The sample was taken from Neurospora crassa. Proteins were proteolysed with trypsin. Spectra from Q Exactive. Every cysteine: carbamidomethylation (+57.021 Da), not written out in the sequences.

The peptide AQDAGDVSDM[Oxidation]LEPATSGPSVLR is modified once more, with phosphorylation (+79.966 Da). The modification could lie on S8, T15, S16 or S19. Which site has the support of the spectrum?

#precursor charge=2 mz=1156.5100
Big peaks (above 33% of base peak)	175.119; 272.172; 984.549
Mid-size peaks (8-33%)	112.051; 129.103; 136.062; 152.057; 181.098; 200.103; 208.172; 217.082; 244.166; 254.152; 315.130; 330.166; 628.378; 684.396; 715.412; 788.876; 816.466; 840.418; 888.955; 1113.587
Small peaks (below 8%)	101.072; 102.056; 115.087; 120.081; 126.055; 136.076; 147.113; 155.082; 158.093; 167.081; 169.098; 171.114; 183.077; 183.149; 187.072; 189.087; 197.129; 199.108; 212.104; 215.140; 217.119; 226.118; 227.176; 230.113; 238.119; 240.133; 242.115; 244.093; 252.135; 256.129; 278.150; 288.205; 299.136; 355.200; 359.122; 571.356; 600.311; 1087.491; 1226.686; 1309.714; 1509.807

The observation of y10 at 984.549 and y11 at 1113.587 is consistent with S8 and inconsistent with T15. The fragment evidence, y7 at 715.412, y10 at 984.549 and y11 at 1113.587, agrees with S8 but not with S16. When tested against y6 at 628.378, y10 at 984.549 and y11 at 1113.587, the placement at S8 holds and the placement at S19 does not. Modified at S8: AQDAGDVS[Phospho]DM[Oxidation]LEPATSGPSVLR.

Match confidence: 0.99
Annotated peaks:
175.119,y1
288.205,y2
571.356,y5
628.378,y6
715.412,y7
984.549,y10
1113.587,y11
200.103,b2
315.130,b3
158.093,y1-NH3
1309.714,y13-CH4SO
183.077,b2-NH3
242.115,internal SGP
244.093,internal DAG
359.122,internal DAGD
101.072,Q immonium
102.056,E immonium